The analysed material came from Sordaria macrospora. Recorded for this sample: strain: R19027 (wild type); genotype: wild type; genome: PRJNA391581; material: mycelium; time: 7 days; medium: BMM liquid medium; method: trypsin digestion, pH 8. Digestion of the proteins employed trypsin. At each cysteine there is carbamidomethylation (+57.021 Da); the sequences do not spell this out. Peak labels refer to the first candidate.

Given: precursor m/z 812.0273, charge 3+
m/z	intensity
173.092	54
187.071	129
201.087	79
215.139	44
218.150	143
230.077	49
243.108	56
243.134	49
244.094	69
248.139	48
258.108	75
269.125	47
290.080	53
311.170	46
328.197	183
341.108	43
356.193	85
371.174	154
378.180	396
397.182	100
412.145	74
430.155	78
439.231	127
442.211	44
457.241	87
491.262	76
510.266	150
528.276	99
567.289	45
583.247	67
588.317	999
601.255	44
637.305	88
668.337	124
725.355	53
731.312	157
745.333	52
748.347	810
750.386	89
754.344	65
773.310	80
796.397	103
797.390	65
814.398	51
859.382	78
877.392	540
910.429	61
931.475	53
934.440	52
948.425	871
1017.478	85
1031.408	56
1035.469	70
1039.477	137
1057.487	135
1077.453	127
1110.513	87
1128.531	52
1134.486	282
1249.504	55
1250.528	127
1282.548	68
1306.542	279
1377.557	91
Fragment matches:
218.150  y2 +AK
378.180  y3 +C
491.262  y4 +L
588.317  y5 +P
748.347  y6 +C
877.392  y7 +E
948.425  y8 +A
1077.453  y9 +E
1134.486  y10 +G
1249.504  y11 +D
1306.542  y12 +G
1377.557  y13 +A
243.108  b4
356.193  b5 +L
457.241  b6 +T
528.276  b7 +A
814.398  b11
1057.487  b14 +GGE
1128.531  b15 +A
731.312  y6-17
859.382  y7-18
773.310  y15-18(2+)
1031.408  y22-17(2+)
439.231  b6-18
510.266  b7-18
567.289  b8-18
668.337  b9-18
725.355  b10-18
796.397  b11-18
910.429  b13-18
1039.477  b14-18
1110.513  b15-18
1282.548  b17-18
328.197  a5
173.092  int TA
187.071  int GE
201.087  int EA
215.139  int LT
230.077  int GDG
244.094  int GGE
258.108  int GEA
290.080  int EC
371.174  int CPL
442.211  int PLCA
Hits:
* AGGGLTAGTGAGGEAGDGEAECPLCAK (firm)
Modifications: only the fixed ones
Calculated mass: 2433.0537 Da
Share of listed intensity explained: 85%
Protein: E3 ubiquitin-protein ligase PEP5 (SMACR_04158, A0A8S8ZQ59)
Residues: 940-966
Species: Sordaria macrospora
Peptide ends: one end was not made by the enzyme